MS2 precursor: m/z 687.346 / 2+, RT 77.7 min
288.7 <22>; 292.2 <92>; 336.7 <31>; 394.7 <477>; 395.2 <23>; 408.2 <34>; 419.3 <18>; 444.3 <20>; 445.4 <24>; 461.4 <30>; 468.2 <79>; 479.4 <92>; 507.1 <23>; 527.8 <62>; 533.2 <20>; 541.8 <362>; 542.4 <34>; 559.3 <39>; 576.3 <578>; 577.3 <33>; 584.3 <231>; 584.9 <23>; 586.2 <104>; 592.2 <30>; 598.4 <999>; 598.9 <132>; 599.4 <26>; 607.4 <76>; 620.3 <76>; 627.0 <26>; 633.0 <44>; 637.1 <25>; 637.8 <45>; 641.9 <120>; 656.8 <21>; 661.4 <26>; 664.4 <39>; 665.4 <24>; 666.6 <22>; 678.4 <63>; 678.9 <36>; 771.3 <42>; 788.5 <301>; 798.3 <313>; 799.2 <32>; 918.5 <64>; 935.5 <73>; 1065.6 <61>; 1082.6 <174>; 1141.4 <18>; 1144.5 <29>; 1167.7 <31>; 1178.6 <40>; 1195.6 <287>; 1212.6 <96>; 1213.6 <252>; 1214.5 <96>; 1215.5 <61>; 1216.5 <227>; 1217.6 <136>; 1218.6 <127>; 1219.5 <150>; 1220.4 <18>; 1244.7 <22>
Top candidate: [TMTpro]-RDPDFFLC[Carbamidomethyl]
How sure: 99%
Other candidates: -
PTMs: a TMTpro tag on the N-terminus and carbamidomethylation on C8
Elemental formula: C56[13C]7H93N13[15N]2O17S
Theoretical neutral mass: 1372.6770 Da
Species: Streptomyces formicae
Residues the ladder does not order: P3-D4
Interpreted peaks:
y2	292.2
b4(2+)	394.7
b1	461.4
b6(2+)	541.8
b2-NH3	559.3
b2	576.3
b2 isotope	577.3
y4	586.2
b7(2+)	598.4
precursor-H2O(2+)	678.4
b4-NH3	771.3
b4	788.5
y6	798.3
y6 isotope	799.2
b5-NH3	918.5
b5	935.5
b6-NH3	1065.6
b6	1082.6
a7	1167.7
b7-NH3	1178.6
b7	1195.6

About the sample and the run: Source organism: Streptomyces formicae. Conditions of this sample: material: whole-cell biomass; medium: SFM agar; time: 5 days growth. Cleavage enzyme: trypsin. Measured on Orbitrap Eclipse (CID). MS2 resolution: low (0.5 m/z tolerance).